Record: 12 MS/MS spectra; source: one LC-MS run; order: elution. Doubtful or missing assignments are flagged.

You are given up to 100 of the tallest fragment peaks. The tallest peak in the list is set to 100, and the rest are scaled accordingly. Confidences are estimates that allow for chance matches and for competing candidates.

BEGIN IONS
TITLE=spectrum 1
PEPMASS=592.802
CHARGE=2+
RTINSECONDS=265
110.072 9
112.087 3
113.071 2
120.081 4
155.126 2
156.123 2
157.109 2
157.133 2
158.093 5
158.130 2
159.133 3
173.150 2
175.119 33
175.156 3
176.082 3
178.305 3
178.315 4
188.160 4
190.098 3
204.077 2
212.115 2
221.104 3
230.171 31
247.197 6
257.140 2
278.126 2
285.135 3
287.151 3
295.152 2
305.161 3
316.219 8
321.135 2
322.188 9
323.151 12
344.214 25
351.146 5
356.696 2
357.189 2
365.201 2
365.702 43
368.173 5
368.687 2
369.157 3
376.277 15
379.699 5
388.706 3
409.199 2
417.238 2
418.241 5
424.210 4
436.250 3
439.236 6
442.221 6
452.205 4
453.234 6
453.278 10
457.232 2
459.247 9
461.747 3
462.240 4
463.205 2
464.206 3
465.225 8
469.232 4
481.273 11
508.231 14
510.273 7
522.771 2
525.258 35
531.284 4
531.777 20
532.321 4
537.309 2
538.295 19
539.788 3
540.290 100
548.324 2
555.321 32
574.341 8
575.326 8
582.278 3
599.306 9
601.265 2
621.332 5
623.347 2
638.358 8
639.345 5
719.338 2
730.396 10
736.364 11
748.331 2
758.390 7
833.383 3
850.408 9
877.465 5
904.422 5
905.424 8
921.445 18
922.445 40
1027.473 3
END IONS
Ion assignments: nothing assigned
Candidates, best first: no peptide assigned

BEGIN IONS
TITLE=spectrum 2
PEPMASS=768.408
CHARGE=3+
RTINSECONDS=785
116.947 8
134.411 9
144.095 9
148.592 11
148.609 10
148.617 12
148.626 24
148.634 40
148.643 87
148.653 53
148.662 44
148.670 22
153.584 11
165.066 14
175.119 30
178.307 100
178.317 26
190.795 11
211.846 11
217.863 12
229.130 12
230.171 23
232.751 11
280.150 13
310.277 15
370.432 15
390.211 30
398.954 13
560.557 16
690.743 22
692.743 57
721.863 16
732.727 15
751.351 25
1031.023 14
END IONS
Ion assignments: nothing assigned
Candidates, best first: no reliable match

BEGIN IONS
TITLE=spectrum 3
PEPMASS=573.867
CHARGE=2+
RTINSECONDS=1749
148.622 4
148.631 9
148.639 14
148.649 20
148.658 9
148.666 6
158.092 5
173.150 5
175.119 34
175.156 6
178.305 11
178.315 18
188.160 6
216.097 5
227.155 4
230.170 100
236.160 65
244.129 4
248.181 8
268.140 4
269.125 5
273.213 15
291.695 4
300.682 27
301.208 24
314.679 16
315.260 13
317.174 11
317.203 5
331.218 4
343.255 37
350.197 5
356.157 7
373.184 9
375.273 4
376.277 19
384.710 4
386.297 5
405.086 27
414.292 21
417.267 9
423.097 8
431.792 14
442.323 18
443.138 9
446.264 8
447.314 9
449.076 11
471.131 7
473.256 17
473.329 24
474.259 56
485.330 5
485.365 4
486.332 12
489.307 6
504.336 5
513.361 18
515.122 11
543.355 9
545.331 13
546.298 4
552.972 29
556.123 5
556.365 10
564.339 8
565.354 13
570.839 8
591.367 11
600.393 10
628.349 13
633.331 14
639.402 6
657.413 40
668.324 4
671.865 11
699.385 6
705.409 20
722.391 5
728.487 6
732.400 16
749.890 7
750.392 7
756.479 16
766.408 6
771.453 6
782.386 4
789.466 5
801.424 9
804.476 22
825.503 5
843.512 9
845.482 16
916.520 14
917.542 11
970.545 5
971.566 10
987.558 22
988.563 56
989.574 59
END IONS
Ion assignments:
| m/z | ion |
|---|---|
| 376.277 | y1 |
| 447.314 | y2 |
| 504.336 | y3 |
| 591.367 | y4 |
| 705.409 | y5 |
| 804.476 | y6 |
| 343.255 | b1 |
| 442.323 | b2 |
| 556.365 | b3 |
| 771.453 | b6 |
| 315.260 | a1 |
| 565.354 | p-NH3++ |
| 230.170 | intact tag |
Candidates, best first:
  (+229.16)-LVNSGAK(+229.16)	80%
Further peaks fit a co-eluting peptide: (+229.16)-ALVSGVSQR (2+, m/z 573.35): y1 175.119, b2 414.292, b3 513.361, y5 546.298, b4 600.393, y6 633.331, b5 657.413, y7 732.400, b6 756.479, b7 843.512, y8 845.482, b8 971.566

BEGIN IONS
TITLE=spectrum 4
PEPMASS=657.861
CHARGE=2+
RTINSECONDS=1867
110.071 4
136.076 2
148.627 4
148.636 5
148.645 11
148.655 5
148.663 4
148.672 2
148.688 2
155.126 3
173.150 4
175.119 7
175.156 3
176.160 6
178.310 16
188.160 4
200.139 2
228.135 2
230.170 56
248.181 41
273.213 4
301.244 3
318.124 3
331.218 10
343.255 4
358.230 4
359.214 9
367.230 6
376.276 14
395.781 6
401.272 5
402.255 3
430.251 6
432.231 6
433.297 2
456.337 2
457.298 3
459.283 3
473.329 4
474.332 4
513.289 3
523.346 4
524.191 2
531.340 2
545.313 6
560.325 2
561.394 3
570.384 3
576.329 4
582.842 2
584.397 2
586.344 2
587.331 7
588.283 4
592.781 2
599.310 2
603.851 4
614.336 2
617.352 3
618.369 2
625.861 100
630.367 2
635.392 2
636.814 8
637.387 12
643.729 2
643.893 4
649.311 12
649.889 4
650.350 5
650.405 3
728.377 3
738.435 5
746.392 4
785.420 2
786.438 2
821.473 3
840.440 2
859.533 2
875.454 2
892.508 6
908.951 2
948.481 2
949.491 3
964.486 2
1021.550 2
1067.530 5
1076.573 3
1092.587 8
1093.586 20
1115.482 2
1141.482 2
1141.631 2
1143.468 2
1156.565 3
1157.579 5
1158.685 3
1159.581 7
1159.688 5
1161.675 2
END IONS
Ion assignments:
| m/z | ion |
|---|---|
| 376.276 | y1 |
| 523.346 | y2 |
| 637.387 | y3 |
| 738.435 | y4 |
| 359.214 | b1 |
| 430.251 | b2 |
| 821.473 | y5-CH4SO |
| 892.508 | y6-CH4SO |
| 513.289 | b3-CH4SO |
| 614.336 | b4-CH4SO |
| 728.377 | b5-CH4SO |
| 331.218 | a1 |
| 402.255 | a2 |
| 625.861 | p-CH4SO++ |
| 230.170 | intact tag |
Candidates, best first:
  (+229.16)-EAM(+15.99)TNFK(+229.16)	85%
Matched intensity: 39%

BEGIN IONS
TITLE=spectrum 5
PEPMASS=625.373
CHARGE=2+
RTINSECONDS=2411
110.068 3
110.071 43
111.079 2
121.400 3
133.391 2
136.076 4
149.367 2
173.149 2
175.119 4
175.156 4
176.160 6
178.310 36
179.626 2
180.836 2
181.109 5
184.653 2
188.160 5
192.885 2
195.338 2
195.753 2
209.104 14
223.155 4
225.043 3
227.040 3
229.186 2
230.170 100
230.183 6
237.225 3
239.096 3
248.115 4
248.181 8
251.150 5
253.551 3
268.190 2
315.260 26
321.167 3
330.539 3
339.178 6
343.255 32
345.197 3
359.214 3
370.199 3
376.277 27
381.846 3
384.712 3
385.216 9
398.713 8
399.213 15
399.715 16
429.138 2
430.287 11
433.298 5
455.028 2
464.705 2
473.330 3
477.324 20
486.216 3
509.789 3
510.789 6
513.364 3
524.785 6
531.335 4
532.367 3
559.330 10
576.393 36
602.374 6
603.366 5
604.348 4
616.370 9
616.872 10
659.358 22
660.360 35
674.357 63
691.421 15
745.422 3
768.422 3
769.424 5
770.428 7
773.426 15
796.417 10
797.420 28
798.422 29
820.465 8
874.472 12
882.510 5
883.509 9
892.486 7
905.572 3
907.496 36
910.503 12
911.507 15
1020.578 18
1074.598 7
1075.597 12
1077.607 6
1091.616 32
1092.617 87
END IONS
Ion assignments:
| m/z | ion |
|---|---|
| 376.277 | y1 |
| 477.324 | y2 |
| 576.393 | y3 |
| 691.421 | y4 |
| 820.465 | y5 |
| 907.496 | y6 |
| 343.255 | b1 |
| 430.287 | b2 |
| 559.330 | b3 |
| 674.357 | b4 |
| 773.426 | b5 |
| 874.472 | b6 |
| 315.260 | a1 |
| 531.335 | a3 |
| 616.370 | p-H2O++ |
| 230.170 | intact tag |
| 616.872 | p-H2O++ isotope |
Candidates, best first:
  (+229.16)-LSEDVTK(+229.16)	90%
Matched intensity: 39%

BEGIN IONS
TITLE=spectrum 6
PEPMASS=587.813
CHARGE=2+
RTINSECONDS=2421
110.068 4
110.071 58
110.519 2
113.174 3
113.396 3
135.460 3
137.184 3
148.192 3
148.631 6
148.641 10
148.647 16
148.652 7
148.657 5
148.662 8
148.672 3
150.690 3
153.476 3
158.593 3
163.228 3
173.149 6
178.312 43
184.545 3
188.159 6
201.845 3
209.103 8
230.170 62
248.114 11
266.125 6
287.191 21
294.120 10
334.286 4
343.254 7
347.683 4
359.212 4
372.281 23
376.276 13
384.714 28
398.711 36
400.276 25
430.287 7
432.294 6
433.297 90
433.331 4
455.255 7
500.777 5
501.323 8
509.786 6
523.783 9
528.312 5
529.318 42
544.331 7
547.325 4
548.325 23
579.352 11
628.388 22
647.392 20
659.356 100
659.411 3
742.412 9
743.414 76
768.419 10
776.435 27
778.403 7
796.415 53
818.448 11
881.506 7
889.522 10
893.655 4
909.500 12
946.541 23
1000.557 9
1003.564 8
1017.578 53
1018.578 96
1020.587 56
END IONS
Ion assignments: nothing assigned
Candidates, best first: unknown
Several fragments fit a peptide of similar m/z: (+229.16)-GIEVDGK(+229.16) (2+, m/z 588.36): y1 376.276, b2 400.276, y2 433.297, b3 529.318, y3 548.325, b4 628.388, y4 647.392, b5 743.414, y5 776.435, y6 889.522

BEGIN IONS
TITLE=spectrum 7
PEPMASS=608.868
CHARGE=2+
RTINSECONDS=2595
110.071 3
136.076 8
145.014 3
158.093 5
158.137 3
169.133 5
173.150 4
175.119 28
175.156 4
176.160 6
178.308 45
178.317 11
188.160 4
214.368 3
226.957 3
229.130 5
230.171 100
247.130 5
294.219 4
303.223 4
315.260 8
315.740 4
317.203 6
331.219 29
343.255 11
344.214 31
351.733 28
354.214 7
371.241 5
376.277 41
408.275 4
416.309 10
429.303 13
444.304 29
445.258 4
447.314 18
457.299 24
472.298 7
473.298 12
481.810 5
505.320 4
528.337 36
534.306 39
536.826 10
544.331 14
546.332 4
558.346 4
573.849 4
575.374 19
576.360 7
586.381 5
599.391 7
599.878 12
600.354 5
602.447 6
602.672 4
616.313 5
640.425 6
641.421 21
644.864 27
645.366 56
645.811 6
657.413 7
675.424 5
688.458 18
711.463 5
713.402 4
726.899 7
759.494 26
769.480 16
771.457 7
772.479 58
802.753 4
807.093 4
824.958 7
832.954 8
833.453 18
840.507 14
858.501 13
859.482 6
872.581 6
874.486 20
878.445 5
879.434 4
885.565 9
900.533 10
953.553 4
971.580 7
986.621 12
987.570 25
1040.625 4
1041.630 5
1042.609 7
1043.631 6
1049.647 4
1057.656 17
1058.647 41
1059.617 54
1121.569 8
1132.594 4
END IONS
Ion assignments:
| m/z | ion |
|---|---|
| 175.119 | y1 |
| 772.479 | y7 |
| 900.533 | y8 |
| 317.203 | b1 |
| 445.258 | b2 |
| 544.331 | b3 |
| 657.413 | b4 |
| 771.457 | b5 |
| 858.501 | b6 |
| 971.580 | b7 |
| 1042.609 | b8 |
| 158.093 | y1-NH3 |
| 229.130 | y2-NH3 |
| 953.553 | b7-H2O |
| 600.354 | p-NH3++ |
| 230.171 | intact tag |
Candidates, best first:
  (+229.16)-SQVINSLAR	90%
Matched intensity: 21%
Further peaks fit a co-eluting peptide: (+229.16)-NIALQAK(+229.16) (2+, m/z 608.40): y1 376.277, y2 447.314, b2 457.299, b3 528.337, y3 575.374, b4 641.421, y4 688.458, y5 759.494, b5 769.480, y6 872.581

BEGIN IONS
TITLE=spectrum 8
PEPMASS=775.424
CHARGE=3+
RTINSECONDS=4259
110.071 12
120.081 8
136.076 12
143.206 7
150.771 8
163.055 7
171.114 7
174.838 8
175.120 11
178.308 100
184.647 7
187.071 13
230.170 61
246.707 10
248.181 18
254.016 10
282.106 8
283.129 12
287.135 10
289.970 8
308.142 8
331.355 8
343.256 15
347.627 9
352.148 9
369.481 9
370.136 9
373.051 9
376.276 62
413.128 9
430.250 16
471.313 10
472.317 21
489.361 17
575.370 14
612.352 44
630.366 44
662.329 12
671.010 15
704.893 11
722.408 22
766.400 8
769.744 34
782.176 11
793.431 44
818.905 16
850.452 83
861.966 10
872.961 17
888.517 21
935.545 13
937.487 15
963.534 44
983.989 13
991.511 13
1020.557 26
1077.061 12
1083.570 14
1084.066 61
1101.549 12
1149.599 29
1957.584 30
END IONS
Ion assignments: nothing assigned
Candidates, best first: no confident match

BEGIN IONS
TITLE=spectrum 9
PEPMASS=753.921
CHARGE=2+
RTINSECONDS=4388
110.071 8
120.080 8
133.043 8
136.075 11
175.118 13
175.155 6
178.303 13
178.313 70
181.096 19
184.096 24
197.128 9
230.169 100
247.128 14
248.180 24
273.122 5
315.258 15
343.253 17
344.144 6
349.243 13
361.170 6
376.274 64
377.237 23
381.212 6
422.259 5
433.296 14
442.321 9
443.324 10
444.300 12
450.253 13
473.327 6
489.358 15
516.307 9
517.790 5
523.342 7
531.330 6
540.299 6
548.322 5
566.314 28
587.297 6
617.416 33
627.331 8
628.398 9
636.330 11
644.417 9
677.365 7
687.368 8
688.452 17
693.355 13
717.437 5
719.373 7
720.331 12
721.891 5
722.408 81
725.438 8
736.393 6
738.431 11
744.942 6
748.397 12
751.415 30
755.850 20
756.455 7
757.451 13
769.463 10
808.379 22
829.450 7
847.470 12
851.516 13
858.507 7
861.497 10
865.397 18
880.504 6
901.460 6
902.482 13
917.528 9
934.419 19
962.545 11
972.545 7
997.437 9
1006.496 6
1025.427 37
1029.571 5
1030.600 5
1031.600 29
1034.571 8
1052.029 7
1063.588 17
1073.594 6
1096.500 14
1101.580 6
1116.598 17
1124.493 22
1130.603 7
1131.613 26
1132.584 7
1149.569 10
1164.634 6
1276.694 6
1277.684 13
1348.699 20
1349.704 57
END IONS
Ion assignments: nothing assigned
Candidates, best first: none found

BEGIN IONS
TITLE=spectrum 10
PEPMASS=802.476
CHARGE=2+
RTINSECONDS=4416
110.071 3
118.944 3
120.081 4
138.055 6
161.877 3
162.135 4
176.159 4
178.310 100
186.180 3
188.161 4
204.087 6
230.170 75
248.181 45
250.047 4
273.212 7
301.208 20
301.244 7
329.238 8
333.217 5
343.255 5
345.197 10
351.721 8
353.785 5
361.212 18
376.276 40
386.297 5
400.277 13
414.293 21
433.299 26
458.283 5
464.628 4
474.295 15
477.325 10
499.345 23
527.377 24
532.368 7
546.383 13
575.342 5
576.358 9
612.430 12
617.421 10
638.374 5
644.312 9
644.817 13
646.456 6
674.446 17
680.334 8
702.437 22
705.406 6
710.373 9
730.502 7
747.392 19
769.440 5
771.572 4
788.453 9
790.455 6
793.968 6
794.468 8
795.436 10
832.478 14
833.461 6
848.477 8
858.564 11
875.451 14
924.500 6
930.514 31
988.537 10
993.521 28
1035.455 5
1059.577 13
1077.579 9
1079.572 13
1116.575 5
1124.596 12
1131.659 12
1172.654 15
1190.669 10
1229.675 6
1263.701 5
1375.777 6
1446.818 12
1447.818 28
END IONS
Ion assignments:
| m/z | ion |
|---|---|
| 376.276 | y1 |
| 576.358 | y3 |
| 705.406 | y4 |
| 833.461 | y5 |
| 930.514 | y6 |
| 1077.579 | y7 |
| 1190.669 | y8 |
| 301.208 | b1 |
| 414.293 | b2 |
| 527.377 | b3 |
| 674.446 | b4 |
| 1059.577 | y7-H2O |
| 1172.654 | y8-H2O |
| 273.212 | a1 |
| 386.297 | a2 |
| 646.456 | a4 |
| 793.968 | p-NH3++ |
| 120.081 | imm F |
| 230.170 | intact tag |
| 794.468 | p-NH3++ isotope |
Candidates, best first:
  (+229.16)-AILFPQEAEK(+229.16)	95%
Matched intensity: 32%

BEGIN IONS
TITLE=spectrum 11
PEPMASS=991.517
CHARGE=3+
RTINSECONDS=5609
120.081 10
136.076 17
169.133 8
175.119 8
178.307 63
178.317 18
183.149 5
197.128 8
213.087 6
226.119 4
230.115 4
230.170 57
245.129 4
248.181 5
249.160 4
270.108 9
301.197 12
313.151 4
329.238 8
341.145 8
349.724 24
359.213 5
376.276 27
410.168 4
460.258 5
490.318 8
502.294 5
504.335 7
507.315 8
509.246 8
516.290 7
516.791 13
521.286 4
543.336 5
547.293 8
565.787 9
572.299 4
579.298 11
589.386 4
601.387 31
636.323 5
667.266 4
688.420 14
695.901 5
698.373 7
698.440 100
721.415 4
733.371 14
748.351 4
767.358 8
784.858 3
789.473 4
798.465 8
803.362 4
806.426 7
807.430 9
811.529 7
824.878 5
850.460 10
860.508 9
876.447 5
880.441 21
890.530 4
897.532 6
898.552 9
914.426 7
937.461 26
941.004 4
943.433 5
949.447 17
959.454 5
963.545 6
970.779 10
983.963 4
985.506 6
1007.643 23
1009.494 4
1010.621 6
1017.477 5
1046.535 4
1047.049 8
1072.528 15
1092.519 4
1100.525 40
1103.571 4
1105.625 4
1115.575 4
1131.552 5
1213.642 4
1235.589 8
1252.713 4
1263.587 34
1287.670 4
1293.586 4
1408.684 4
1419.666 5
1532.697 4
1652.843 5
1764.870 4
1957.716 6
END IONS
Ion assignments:
| m/z | ion |
|---|---|
| 376.276 | y1 |
| 504.335 | y2 |
| 601.387 | y3 |
| 301.197 | y3++ |
| 698.440 | y4 |
| 349.724 | y4++ |
| 811.529 | y5 |
| 1007.643 | y7 |
| 1047.049 | y18++ |
| 359.213 | b1 |
| 460.258 | b2 |
| 547.293 | b3 |
| 733.371 | b4 |
| 880.441 | b5 |
| 937.461 | b6 |
| 1100.525 | b7 |
| 1263.587 | b8 |
| 1532.697 | b11 |
| 1072.528 | a7 |
| 1235.589 | a8 |
| 985.506 | p-H2O+++ |
| 169.133 | PV-CO internal |
| 197.128 | PV internal |
| 213.087 | PD internal |
| 226.119 | PQ internal |
| 270.108 | PDG internal |
| 341.145 | PDGA internal |
| 120.081 | imm F |
| 136.076 | imm Y |
| 230.170 | intact tag |
Candidates, best first:
  (+229.16)-ETSWFGYYPDGASSSTPVLPPQK(+229.16)	90%
Matched intensity: 53%

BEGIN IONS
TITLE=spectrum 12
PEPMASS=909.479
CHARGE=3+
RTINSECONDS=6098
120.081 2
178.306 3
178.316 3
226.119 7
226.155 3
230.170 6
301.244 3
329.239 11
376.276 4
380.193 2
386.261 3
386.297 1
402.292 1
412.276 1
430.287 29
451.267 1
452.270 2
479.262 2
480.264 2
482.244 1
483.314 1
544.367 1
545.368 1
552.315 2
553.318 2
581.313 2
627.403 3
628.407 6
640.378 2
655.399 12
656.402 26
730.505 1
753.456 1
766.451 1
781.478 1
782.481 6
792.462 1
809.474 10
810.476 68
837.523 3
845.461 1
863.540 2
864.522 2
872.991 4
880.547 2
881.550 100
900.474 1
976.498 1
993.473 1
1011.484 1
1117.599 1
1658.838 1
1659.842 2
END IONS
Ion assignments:
| m/z | ion |
|---|---|
| 640.378 | y6 |
| 1117.599 | y11 |
| 1011.484 | b7 |
| 993.473 | b7-H2O |
| 430.287 | a2 |
| 120.081 | imm F |
| 230.170 | intact tag |
Candidates, best first:
  (+229.16)-DLYESSSLLGSDLSSGFVPSIAPR	60%

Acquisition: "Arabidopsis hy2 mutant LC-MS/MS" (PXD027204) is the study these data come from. Sample: Arabidopsis thaliana. Conditions of this sample: strain: Col-4; material: seedlings; genotype: wild type; medium: half-strength Murashige and Skoog, 1% sucrose, agar; fraction: 5. The proteins were cleaved with trypsin. Mass spectrometer Orbitrap Fusion Lumos, fragmentation HCD.